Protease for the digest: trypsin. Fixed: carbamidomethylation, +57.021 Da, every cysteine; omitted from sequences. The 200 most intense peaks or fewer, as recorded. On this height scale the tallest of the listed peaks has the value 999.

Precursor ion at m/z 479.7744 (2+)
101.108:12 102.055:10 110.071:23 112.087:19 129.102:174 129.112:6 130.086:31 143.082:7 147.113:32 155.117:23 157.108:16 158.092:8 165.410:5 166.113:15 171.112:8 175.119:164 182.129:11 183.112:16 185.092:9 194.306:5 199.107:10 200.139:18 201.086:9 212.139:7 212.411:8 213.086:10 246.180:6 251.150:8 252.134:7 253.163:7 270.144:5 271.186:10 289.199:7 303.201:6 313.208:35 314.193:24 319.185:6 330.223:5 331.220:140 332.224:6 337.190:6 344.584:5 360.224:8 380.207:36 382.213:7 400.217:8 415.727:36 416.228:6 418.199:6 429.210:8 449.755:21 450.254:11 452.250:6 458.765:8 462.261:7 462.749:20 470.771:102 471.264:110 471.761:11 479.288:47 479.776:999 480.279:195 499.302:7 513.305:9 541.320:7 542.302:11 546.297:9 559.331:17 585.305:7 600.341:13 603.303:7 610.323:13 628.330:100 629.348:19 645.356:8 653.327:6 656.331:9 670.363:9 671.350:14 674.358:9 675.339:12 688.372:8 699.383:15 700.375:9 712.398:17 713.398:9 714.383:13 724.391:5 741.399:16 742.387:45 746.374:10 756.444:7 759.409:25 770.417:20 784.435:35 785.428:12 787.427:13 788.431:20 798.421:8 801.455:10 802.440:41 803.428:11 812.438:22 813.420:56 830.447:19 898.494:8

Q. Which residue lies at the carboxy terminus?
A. Arginine [R].

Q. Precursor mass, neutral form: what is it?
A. M = (m/z − 1.00728) × 2 = 957.534 Da.

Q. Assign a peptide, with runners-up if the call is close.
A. KAAELDRR [confident, 99%]

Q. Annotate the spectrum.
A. p 2+ 479.776 | p 2+ isotope 480.279 | y(1) 175.119 | y(2) 331.220 | p-NH3 2+ 471.264 | p-H2O 2+ 470.771 | b(6) 628.330 | y(7)-NH3 813.420 | y(6)-NH3 742.387 | y(7) 2+ 415.727 | y(6) 2+ 380.207 | b(7) 784.435 | y(2)-H2O 313.208 | y(6) 759.409 | y(2)-NH3 314.193 | y(7)-H2O 812.438 | immonium R-NH3 112.087 | y(7) 830.447 | b(2) 200.139 | y(4) 559.331 | b(2)-NH3 183.112 | y(6)-H2O 741.399 | y(1)-H2O 157.108 | y(5)-NH3 671.350 | b(6)-H2O 610.323 | a(1) 101.108 | y(4)-NH3 542.302 | b(2)-H2O 182.129 | immonium E 102.055 | b(5) 513.305 | y(5)-H2O 670.363 | int(AE) 201.086 | y(1)-NH3 158.092 | y(5) 688.372 | b(4) 400.217 | int(AA) 143.082 | y(4)-H2O 541.320 | b(3)-H2O 253.163 | y(2) isotope 332.224 | y(7) 2+ isotope 416.228 | immonium R 129.112

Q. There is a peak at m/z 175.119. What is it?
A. The m/z 175.119 peak is y(1), meaning the last residue (R), charge 1+.

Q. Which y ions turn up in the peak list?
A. y1, y2, y4, y5, y6 and y7.